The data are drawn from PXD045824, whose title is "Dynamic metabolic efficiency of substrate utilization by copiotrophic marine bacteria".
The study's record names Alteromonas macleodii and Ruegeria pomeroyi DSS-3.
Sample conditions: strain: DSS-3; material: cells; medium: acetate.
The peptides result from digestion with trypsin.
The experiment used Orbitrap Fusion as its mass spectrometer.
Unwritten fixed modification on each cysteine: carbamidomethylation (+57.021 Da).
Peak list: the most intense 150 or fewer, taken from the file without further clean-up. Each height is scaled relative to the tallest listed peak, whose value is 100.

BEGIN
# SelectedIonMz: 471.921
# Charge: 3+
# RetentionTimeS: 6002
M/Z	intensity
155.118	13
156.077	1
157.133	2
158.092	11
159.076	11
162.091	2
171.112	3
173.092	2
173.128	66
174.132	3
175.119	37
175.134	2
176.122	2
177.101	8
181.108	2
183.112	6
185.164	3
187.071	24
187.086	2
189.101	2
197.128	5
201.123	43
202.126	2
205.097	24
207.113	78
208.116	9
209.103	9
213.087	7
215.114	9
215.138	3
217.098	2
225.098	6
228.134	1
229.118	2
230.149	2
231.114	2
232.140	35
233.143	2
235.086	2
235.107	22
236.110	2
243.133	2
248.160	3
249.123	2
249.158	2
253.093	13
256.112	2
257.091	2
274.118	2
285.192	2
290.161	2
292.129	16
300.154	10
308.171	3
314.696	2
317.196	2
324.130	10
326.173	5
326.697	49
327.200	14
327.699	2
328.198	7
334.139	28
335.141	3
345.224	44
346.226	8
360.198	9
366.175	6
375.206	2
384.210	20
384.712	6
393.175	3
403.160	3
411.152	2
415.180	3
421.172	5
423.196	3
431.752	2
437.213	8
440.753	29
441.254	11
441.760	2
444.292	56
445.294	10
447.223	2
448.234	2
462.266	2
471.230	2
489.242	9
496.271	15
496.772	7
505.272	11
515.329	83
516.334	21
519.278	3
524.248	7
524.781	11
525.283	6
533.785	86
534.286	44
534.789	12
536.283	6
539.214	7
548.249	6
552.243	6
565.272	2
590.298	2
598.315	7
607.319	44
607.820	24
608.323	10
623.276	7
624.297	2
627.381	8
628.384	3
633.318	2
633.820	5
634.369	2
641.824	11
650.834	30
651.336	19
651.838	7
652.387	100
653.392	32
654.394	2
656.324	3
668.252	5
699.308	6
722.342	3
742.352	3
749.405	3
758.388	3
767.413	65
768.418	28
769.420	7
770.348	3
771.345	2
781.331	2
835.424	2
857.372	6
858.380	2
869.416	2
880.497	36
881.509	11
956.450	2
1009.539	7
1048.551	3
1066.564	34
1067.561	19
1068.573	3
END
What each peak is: 652.39 [y6], 533.79 [y10^2+], 515.33 [y5], 207.11 [SF-CO internal], 173.13 [a2], 767.41 [y7], 444.29 [y4], 326.70 [y6^2+], 607.32 [y11^2+], 345.22 [y3], 534.29 [y10^2+ M+1], 201.12 [b2], 175.12 [y1], 880.50 [y8], 232.14 [y2], 1066.56 [y10], 653.39 [y6 M+1], 650.83 [y12^2+], 440.75 [y8^2+], 334.14 [FGE internal], 768.42 [y7 M+1], 607.82 [y11^2+ M+1], 187.07 [GE internal], 205.10 [FG internal], 235.11 [SF internal], 516.33 [y5 M+1], 384.21 [y7^2+], 651.34 [y12^2+ M+1], 1067.56 [y10 M+1], 292.13 [SFG internal], 496.27 [y9-H2O^2+], 327.20 [y6^2+ M+1], 253.09 [DH internal], 534.79 [y10^2+ M+2], 505.27 [y9^2+], 441.25 [y8^2+ M+1], 641.82 [y12-H2O^2+], 524.78 [y10-H2O^2+], 159.08 [GE-CO internal], 158.09 [y1-NH3], 608.32 [y11^2+ M+2], 445.29 [y4 M+1], 324.13 [DHA internal], 300.15 [GEL internal], 208.12 [SF-CO internal M+1], 209.10 [HA internal], 215.11 [y2-NH3], 437.21 [LDHA internal], 346.23 [y3 M+1], 177.10 [FG-CO internal], 496.77 [y9-H2O^2+ M+1], 1009.54 [y9], 651.84 [y12^2+ M+2], 328.20 [y3-NH3], 769.42 [y7 M+2], 598.32 [y11-H2O^2+], 183.11 [b2-H2O], 366.18 [LDH internal], 525.28 [y10-H2O^2+ M+1], 225.10 [DH-CO internal], 384.71 [y7^2+ M+1], 421.17 [SFGE internal], 1068.57 [y10 M+2], 335.14 [FGE internal M+1], 171.11 [AV internal], 1048.55 [y10-H2O], 415.18 [GELD internal], 174.13 [a2 M+1], 423.20 [DHAV internal], 215.14 [EL-CO internal], 308.17 [HAV internal], 749.41 [y7-H2O], 229.12 [LD internal], 236.11 [SF internal M+1], 431.75 [y8-H2O^2+], 243.13 [EL internal], 217.10 [SF-H2O internal], 327.70 [y6^2+ M+2], 202.13 [b2 M+1], 447.22 [FGEL internal], 441.76 [y8^2+ M+2], 233.14 [y2 M+1], 654.39 [y6 M+2], 181.11 [HA-CO internal], 375.21 [y7-H2O^2+], 274.12 [SFG-H2O internal], 176.12 [y1 M+1]
Proposed peptides:
* LSFGELDHAVIGR (confident)
Chemical formula: C63H100N18O19; Calculated monoisotopic mass: 1412.7412 Da; Intensity explained: 88%; Bonds covered: 12 of 12; Protein: Glycosyltransferase 61 catalytic domain-containing protein (SPO3864, Q5LLQ7); Residues: 321-333; Residues the ladder does not order: none